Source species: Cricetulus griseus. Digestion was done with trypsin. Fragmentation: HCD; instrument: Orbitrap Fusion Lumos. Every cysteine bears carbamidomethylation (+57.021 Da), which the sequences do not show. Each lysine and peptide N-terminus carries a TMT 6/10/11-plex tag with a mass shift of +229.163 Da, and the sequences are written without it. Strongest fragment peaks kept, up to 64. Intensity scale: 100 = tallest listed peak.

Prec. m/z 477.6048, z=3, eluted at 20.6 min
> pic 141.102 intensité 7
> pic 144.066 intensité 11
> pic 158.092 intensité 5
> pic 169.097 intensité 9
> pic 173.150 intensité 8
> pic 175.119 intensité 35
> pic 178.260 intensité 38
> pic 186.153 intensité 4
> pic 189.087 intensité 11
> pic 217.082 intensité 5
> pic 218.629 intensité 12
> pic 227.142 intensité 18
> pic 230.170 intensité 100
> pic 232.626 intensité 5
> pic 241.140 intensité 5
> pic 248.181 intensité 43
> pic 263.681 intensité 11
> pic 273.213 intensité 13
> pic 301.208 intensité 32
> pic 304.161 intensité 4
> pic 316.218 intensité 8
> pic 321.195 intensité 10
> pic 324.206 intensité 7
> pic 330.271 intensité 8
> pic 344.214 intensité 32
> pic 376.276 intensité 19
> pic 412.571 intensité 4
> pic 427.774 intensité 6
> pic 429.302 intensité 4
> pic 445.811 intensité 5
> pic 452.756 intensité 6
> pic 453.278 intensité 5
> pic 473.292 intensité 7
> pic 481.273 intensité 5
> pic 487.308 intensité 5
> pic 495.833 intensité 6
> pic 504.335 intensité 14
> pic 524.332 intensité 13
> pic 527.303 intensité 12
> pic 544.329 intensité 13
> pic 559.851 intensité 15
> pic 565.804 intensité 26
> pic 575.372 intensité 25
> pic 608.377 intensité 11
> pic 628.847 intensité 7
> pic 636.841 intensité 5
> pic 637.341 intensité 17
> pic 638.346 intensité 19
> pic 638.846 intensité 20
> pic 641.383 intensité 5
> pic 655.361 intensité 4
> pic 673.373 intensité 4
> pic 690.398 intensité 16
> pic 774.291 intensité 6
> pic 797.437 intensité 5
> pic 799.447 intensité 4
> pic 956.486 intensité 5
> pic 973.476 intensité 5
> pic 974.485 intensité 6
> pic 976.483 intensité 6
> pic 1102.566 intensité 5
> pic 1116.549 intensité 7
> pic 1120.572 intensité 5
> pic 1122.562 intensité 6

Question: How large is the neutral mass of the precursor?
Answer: Using (m/z − 1.00728) × 3, the mass is 1429.793 Da.

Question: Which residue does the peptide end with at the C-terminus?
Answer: R = arginine.

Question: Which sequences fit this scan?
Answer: APEQEKDR - good, 95%

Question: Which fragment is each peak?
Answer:
158.092: y1-NH3
175.119: y1
230.170: intact tag
273.213: a1
301.208: b1
324.206: y3 2+
452.756: y5 2+
527.303: b3
565.804: y7 2+
628.847: b7 2+
655.361: b4
956.486: internal PEQEKD